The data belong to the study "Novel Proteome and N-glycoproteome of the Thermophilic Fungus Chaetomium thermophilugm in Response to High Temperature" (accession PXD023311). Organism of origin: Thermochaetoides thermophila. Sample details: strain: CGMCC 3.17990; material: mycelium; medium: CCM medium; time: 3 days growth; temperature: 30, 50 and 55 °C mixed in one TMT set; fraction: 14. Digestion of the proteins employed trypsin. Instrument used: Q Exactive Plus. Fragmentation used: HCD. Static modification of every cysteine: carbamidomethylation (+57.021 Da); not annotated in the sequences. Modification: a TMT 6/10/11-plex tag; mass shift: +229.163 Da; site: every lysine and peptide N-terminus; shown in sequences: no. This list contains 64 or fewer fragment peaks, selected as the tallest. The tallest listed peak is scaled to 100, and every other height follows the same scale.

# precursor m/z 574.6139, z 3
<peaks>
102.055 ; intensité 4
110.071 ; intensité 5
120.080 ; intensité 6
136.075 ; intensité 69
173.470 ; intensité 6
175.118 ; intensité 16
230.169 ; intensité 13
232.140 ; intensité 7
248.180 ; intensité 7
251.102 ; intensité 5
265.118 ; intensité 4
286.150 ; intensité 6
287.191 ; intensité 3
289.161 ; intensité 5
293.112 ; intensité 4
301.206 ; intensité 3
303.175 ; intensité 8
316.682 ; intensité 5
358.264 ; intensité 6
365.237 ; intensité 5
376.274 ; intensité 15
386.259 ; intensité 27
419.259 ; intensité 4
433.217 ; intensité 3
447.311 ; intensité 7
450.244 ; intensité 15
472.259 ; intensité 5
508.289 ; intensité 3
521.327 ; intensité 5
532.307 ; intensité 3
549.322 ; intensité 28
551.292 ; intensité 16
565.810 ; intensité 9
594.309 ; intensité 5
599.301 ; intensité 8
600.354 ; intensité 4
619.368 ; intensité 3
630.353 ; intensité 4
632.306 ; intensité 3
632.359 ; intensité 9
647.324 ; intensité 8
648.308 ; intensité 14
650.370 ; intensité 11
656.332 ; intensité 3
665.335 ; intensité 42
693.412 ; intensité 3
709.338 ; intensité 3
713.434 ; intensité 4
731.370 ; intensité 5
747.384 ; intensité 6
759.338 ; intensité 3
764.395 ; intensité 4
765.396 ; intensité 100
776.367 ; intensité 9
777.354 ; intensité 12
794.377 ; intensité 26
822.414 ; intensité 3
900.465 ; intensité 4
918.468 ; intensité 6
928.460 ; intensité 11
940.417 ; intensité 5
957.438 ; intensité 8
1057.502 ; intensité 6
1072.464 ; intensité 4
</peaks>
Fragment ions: 175.118: y1 +R; 303.175: y2 +Q; 450.244: y3 +F; 551.292: y4 +T; 665.335: y5 +N; 794.377: y6 +E; 957.438: y7 +Y; 1072.464: y8 +D; 287.191: b1 +G; 386.259: b2 +V; 549.322: b3 +Y; 650.370: b4 +T; 765.396: b5 +D; 928.460: b6 +Y; 1057.502: b7 +E; 286.150: y2-NH3; 433.217: y3-NH3; 647.324: y5-H2O; 648.308: y5-NH3; 776.367: y6-H2O; 777.354: y6-NH3; 940.417: y7-NH3; 632.359: b4-H2O; 747.384: b5-H2O; 358.264: a2; 521.327: a3; 900.465: a6; 265.118: internal-YT; 293.112: internal-YE; 102.055: immonium E; 120.080: immonium F; 136.075: immonium Y; 230.169: intact tag
Match: GVYTDYENTFQR
Reliability: confident, 99%
Calculated mass: 1720.8260 Da
Mass error: -3.5 ppm
Bond coverage: 11 of 11
Stretches of unproven order: none